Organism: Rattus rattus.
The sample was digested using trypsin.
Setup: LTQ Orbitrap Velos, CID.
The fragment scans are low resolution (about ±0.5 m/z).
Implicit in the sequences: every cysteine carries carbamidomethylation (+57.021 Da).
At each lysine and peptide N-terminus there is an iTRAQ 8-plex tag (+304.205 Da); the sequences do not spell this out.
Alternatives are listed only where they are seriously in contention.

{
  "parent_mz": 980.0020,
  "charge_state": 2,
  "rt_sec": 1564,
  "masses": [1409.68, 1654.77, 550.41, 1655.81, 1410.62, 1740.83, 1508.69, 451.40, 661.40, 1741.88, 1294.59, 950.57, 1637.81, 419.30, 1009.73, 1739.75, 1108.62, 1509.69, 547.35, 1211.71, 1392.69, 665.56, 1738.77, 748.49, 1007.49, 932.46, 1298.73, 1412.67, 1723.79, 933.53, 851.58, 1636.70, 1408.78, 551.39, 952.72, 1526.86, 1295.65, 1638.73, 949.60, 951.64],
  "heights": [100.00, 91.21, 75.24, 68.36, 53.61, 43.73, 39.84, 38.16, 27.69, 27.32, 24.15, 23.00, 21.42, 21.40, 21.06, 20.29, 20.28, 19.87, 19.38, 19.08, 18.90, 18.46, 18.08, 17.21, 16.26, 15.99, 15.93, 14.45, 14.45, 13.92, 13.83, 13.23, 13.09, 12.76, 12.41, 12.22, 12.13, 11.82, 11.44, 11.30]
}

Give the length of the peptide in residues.
12 residues long.

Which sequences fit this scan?
NQNSW[+15.9949]GTGEDVK, probability 90%

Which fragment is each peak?
* 419.30 = b1
* 451.40 = y1
* 547.35 = b2
* 550.41 = y2
* 551.39 = y2 iso1
* 661.40 = b3
* 665.56 = y3
* 748.49 = b4
* 851.58 = y5
* 932.46 = b5-H2O
* 950.57 = b5
* 951.64 = b5 iso1
* 952.72 = y6
* 1007.49 = b6
* 1009.73 = y7
* 1108.62 = b7
* 1211.71 = y8
* 1294.59 = b9
* 1295.65 = b9 iso1
* 1298.73 = y9
* 1392.69 = b10-NH3
* 1409.68 = b10
* 1410.62 = b10 iso1
* 1412.67 = y10
* 1508.69 = b11
* 1509.69 = b11 iso1

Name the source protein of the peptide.
Lamin-B1 (Lmnb1, P70615, Rattus norvegicus), residues 517 to 528.